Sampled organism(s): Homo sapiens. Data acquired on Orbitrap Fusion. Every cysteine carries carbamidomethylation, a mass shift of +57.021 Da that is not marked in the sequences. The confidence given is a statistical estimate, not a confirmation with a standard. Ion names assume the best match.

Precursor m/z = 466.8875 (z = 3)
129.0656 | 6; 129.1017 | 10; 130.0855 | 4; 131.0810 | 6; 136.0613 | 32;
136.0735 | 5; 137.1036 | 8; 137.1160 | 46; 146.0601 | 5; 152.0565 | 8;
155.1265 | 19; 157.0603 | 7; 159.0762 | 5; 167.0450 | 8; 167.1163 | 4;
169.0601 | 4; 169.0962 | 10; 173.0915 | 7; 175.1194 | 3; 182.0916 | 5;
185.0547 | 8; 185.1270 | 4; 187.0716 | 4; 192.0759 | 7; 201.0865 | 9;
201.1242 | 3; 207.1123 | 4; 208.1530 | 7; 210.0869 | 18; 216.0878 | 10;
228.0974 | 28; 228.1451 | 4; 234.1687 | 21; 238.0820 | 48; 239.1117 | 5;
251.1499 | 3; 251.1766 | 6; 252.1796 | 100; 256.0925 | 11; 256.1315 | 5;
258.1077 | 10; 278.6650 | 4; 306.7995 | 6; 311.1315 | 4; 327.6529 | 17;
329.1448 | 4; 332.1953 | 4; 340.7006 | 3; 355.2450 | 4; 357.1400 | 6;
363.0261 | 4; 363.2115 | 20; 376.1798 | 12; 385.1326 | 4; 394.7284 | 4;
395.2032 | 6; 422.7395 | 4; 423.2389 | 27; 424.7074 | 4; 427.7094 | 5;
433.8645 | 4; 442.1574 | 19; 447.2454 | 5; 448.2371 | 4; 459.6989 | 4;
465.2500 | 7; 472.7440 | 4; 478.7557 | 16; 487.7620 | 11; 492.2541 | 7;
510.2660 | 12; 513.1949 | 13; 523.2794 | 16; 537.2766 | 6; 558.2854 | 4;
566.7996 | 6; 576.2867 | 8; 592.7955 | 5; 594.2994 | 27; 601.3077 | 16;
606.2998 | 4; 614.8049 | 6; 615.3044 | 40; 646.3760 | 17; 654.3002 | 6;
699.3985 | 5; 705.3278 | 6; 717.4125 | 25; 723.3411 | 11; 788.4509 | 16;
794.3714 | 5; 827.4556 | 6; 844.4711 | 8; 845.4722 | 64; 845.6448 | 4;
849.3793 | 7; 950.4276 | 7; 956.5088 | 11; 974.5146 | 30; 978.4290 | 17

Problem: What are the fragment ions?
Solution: 155.1265 y1+ +K(+8), 252.1796 y2+ +P, 510.2660 y4+ +EE, 646.3760 y5+ +K(+8), 717.4125 y6+ +A, 788.4509 y7+ +A, 394.7284 y7++, 845.4722 y8+ +G, 423.2389 y8++, 974.5146 y9+ +E, 487.7620 y9++, 523.2794 y10++ +A, 566.7996 y11++ +S, 433.8645 y12+++ +S(ph), 137.1160 y1-H2O+, 234.1687 y2-H2O+, 363.2115 y3-H2O+, 492.2541 y4-H2O+, 699.3985 y6-H2O+, 827.4556 y8-H2O+, 956.5088 y9-H2O+, 478.7557 y9-H2O++, 558.2854 y11-NH3++, 601.3077 y12-H3PO4++, 169.0962 b2-H3PO4+, 256.1315 b3-H3PO4+, 258.1077 internal-AEG, 329.1448 internal-AEGA, 395.2032 internal-K(+8)EE

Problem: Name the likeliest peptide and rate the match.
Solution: {"VS(ph)SAEGAAK(+8)EEPK(+8)": 0.95}